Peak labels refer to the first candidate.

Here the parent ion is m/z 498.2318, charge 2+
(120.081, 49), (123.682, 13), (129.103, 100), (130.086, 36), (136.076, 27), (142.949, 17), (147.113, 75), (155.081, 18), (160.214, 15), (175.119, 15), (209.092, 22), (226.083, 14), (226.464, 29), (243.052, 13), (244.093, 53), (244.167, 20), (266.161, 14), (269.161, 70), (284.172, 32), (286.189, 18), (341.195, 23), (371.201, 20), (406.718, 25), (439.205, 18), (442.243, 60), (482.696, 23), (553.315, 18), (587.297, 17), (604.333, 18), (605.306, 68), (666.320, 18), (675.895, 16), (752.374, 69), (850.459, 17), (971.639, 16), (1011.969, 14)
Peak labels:
* 147.113 = y(1) +K
* 284.172 = y(2) +H
* 341.195 = y(3) +G
* 442.243 = y(4) +T
* 605.306 = y(5) +Y
* 752.374 = y(6) +F
* 244.093 = b(3) +GGE
* 129.103 = y(1)-H2O
* 130.086 = y(1)-NH3
* 266.161 = y(2)-H2O
* 587.297 = y(5)-H2O
* 226.083 = b(3)-H2O
* 120.081 = imm. F
* 136.076 = imm. Y
Putative peptide: GGEFYTGHK
Conf.: 99%
PTMs: none | Theoretical neutral mass: 994.4508 Da | Mass error: -1.8 ppm | Backbone bonds with an ion: 6 of 8

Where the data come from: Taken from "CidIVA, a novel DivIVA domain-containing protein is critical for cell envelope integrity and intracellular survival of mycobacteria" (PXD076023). The sample: organism: Mycobacterium smegmatis; material: cell lysate immunoprecipitate; treatment: anti-FLAG pull-down; time: 12 h growth. The proteins had been digested by trypsin. Fragmentation by HCD; spectra measured on orbitrap.